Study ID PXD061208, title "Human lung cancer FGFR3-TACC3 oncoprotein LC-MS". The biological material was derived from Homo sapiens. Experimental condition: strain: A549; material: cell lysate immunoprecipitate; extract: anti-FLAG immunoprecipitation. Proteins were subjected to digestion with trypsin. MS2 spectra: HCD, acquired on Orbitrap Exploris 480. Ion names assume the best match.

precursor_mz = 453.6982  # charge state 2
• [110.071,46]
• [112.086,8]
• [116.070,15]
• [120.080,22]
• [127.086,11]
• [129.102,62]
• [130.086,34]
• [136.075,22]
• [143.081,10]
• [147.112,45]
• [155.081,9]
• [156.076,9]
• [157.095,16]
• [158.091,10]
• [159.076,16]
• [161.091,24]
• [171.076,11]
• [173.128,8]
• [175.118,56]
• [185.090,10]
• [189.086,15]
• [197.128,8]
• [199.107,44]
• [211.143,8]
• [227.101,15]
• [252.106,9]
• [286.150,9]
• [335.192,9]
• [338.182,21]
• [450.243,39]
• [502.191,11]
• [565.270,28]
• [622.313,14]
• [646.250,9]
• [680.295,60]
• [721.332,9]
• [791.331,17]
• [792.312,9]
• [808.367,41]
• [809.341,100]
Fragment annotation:
Imm-R-NH3	112.086
Imm-F	120.080
y1-NH3	158.091
y1	175.118
a2	199.107
b2	227.101
y2-NH3	286.150
y3	450.243
y4	565.270
y5	680.295
y6-H2O	791.331
y6-NH3	792.312
y6	809.341
Potential peptides:
- PEDDFQR - high
Modified residues: none | Formula: C38H55N11O15 | Theoretical neutral mass: 905.3879 Da | Intensity explained: 45% | Bonds covered: 5 of 6 | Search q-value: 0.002 | Measured neutral mass: 905.382 Da